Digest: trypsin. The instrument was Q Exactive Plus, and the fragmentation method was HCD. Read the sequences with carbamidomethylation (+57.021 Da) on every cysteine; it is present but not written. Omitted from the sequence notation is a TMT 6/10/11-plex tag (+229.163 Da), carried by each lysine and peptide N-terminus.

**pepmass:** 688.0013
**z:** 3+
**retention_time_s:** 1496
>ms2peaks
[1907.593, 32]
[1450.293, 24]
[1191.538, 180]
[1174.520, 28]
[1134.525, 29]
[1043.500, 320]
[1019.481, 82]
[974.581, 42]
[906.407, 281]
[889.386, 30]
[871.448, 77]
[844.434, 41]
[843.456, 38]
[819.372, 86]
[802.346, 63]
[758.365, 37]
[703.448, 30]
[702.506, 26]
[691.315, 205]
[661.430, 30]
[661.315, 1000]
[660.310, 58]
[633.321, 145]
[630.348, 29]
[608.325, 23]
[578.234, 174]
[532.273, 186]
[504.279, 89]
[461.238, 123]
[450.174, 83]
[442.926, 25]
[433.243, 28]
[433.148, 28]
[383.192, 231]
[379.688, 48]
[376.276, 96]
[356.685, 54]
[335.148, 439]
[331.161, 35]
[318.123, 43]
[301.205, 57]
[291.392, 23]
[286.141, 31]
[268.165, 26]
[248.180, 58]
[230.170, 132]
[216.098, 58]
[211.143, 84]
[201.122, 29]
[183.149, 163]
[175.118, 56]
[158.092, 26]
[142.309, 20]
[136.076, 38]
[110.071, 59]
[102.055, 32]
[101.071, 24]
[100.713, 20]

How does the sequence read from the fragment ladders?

The uncharged mass of the precursor at m/z 688.0013 (3+) is 2060.982 Da.

Starting from water plus a proton (19.018), the y series reads from the C-terminus:
y1 175.118: +156.100 = R
y2 335.148: +160.030 = C(+57.02)
y3 450.174: +115.026 = D
y4 578.234: +128.060 = Q
y5 691.315: +113.081 = L/I
y6 819.372: +128.057 = Q
y7 906.407: +87.035 = S
y8 1019.481: +113.074 = L/I
y9 1134.525: +115.044 = D
y10 1191.538: +57.013 = G
What is left from the last y ion to MH+: 870.45 = an unresolved gap

b fragments, read from the N-terminus, starting with one proton (1.007):
b1 301.205: +300.198 = A with the terminal +229.16
b2 461.238: +160.033 = C(+57.02)
b3 532.273: +71.035 = A
b4 661.315: +129.042 = E
b5 758.365: +97.050 = P
b6 871.448: +113.083 = L/I
b8 1043.500: +172.052 = possibly D + G (order not shown)

The matched peptide is ACAEPLGDLSQLQDCR, calculated mass 2060.982 Da. Telling L from I takes more than these masses.

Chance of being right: 99%
Assigned peaks:
101.071,Q immonium
102.055,E immonium
158.092,y1-NH3
175.118,y1
183.149,internal PL-CO
201.122,internal LS
211.143,internal PL
216.098,internal SQ
230.170,tag ion
268.165,internal PLG
286.141,internal LGD
301.205,b1
318.123,y2-NH3
335.148,y2
383.192,internal PLGD
433.148,y3-NH3
433.243,a2
450.174,y3
461.238,b2
504.279,a3
532.273,b3
578.234,y4
633.321,a4
661.315,b4
691.315,y5
758.365,b5
802.346,y6-NH3
819.372,y6
843.456,a6
871.448,b6
889.386,y7-NH3
906.407,y7
1019.481,y8
1043.500,b8
1134.525,y9
1174.520,y10-NH3
1191.538,y10